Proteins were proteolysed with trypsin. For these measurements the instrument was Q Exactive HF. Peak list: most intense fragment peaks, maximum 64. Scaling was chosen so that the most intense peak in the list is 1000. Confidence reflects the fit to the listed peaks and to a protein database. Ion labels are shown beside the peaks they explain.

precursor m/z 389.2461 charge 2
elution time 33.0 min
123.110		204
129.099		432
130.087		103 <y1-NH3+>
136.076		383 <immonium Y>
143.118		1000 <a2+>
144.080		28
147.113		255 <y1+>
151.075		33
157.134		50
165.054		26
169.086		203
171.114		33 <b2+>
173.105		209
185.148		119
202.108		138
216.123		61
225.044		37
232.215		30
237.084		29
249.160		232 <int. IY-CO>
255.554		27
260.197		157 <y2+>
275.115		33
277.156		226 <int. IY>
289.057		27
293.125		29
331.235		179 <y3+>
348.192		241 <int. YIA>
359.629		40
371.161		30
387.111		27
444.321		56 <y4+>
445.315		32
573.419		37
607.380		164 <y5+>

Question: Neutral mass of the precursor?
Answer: Result 776.478 Da; calc: (m/z − 1.00728) × 2.

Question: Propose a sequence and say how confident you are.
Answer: {"GIYIALK": "high"}

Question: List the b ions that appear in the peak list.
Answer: b2.